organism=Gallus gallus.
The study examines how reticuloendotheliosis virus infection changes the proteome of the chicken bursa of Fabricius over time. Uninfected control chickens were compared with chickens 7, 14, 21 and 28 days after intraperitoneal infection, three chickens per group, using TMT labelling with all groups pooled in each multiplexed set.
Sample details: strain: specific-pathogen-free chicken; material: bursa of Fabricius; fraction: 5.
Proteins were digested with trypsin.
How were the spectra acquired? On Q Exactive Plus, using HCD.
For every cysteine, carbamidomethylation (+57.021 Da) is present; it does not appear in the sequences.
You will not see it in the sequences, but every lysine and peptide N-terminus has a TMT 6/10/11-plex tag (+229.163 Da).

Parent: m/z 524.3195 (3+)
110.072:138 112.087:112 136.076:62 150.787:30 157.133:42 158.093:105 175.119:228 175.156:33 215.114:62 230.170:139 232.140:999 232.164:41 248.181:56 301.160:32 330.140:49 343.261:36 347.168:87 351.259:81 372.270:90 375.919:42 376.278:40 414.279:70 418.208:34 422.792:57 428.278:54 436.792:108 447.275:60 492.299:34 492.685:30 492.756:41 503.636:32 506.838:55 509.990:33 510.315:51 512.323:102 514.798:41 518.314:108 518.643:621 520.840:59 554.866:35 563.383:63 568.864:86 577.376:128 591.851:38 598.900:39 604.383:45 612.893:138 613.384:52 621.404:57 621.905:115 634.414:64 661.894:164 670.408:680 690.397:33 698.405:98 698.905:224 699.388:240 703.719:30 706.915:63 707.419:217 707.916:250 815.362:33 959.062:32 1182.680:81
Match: KREPALAN[Deamidated]GR (prob. 99%)
Modifications: deamidation on N8
Calculated mass: 1569.9357 Da
Share of listed intensity explained: 64%
Bonds covered: 8 of 9
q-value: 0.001
Organism: Gallus gallus
Measured neutral mass: 1569.937 Da
Order not fixed by the main ion series: P4-A5
Explained peaks:
m/z 112.087: imm R-NH3
m/z 158.093: y1-NH3
m/z 175.119: y1
m/z 215.114: y2-NH3
m/z 230.170: tag ion
m/z 232.140: y2
m/z 330.140: y3-NH3
m/z 347.168: y3
m/z 372.270: b2++
m/z 418.208: y4
m/z 428.278: b3-NH3++
m/z 436.792: b3++
m/z 492.756: y9++
m/z 512.323: b5-NH3++
m/z 518.314: precursor-H2O+++
m/z 518.643: precursor-NH3+++
m/z 520.840: b5++
m/z 568.864: b6-NH3++
m/z 577.376: b6++
m/z 604.383: b7-NH3++
m/z 612.893: b7++
m/z 661.894: b8-NH3++
m/z 670.408: b8++
m/z 690.397: b9-NH3++
m/z 699.388: y7